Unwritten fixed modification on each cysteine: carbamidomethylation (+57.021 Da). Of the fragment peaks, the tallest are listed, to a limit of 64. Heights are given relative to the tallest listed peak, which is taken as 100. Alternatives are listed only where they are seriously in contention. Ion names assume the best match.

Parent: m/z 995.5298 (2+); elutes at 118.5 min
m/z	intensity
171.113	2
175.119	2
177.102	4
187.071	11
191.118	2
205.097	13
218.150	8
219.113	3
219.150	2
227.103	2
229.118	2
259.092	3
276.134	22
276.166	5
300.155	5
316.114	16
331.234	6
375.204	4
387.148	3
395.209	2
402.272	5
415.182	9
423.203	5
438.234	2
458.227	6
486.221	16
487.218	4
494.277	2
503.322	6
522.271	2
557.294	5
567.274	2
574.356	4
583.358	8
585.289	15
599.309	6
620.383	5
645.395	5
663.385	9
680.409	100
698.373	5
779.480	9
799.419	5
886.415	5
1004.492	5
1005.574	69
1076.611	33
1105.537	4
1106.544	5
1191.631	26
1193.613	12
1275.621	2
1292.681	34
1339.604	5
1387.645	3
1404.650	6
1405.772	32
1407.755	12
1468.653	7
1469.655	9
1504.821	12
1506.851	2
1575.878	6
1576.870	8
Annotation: 171.113 is internal VA, 175.119 is y(1), 187.071 is b(2), 227.103 is internal PE, 229.118 is internal EV, 259.092 is internal EE, 276.166 is y(2), 300.155 is internal EVA, 316.114 is b(3), 415.182 is b(4), 458.227 is a(5), 486.221 is b(5), 557.294 is a(6), 567.274 is b(6)-H2O, 583.358 is y(5), 585.289 is b(6), 663.385 is y(6)-NH3, 680.409 is y(6), 698.373 is b(7), 779.480 is y(7), 799.419 is b(8), 1005.574 is y(9), 1076.611 is y(10), 1191.631 is y(11), 1292.681 is y(12), 1405.772 is y(13), 1575.878 is y(15), 1576.870 is y(15)+i
Likeliest peptide: GEEVAVLTDAPEVPPPITR (confidence 99%)
Modified residues: none | Molecular formula: C88H144N22O30 | Monoisotopic mass: 1989.0419 Da | Share of listed intensity explained: 69% | Bond coverage: 14 of 18 | Protein: Copper-containing nitrite reductase (B9G79_06270, A0A1Z3N6X4) | Residues: 30-48 | Species: Bdellovibrio bacteriovorus | Precursor neutral mass: 1989.045 Da
Likely also present: GFAFVEM(ox)STDDEAATAIAK (2+, m/z 995.46): 205.097 is b(2), 218.150 is y(2), 276.134 is b(3), 331.234 is y(3), 402.272 is y(4), 423.203 is b(4), 503.322 is y(5), 522.271 is b(5), 574.356 is y(6), 645.395 is y(7), 1004.492 is y(10), 1105.537 is y(11), 1339.604 is y(13), 1468.653 is y(14)

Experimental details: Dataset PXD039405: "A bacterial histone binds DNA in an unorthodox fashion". Conditions of this sample: organism: Bdellovibrio bacteriovorus; material: cells; extract: whole cell extract; method: Q Exactive, HCD, 120 min gradient. The peptides result from digestion with trypsin. The spectra were recorded with HCD fragmentation.